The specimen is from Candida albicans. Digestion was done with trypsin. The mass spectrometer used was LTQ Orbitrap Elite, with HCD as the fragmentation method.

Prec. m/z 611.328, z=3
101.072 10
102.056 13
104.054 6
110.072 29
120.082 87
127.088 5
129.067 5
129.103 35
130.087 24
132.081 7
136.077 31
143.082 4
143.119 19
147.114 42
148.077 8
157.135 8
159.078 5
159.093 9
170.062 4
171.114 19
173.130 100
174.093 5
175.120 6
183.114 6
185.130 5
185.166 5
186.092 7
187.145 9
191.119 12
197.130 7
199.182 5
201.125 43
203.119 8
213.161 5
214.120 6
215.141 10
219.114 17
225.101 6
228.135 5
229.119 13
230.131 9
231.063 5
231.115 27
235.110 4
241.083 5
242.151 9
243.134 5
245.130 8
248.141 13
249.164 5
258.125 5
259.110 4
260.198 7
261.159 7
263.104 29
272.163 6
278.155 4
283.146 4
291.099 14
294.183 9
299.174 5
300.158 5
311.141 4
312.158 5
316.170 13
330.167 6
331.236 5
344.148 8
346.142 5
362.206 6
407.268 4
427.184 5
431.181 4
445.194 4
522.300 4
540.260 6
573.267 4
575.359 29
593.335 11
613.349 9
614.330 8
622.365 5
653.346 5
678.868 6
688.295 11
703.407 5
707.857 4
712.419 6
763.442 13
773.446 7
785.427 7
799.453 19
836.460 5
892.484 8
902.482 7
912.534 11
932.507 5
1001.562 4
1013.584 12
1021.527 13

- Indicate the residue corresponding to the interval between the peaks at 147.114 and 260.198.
  That is a gap of 113.084, so it matches leucine or isoleucine (L/I) (residue mass 113.084).

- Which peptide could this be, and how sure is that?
  - QFSLDDLTISHPFAIK: secure

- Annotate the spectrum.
  101.072: a1+
110.072: imm. H
120.082: imm. F
129.103: y1-H2O+
130.087: y1-NH3+
147.114: y1+
248.141: a2+
258.125: b2-H2O+
259.110: b2-NH3+
260.198: y2+
316.170: internal PFA
331.236: y3+
344.148: internal LDD
346.142: b3-NH3+
431.181: internal SLDD
445.194: internal DDLT
573.267: b5-H2O+
575.359: y5+
678.868: y12++
688.295: b6-H2O+
712.419: y6+
799.453: y7+
912.534: y8+
1013.584: y9+
Likely co-fragmented peptide: SLEEGLADIFK, 2+, precursor 611.32. Ions: b2+ 201.125, y2+ 294.183, b3+ 330.167, y3+ 407.268, y5+ 593.335, y7+ 763.442, y8+ 892.484, y9+ 1021.527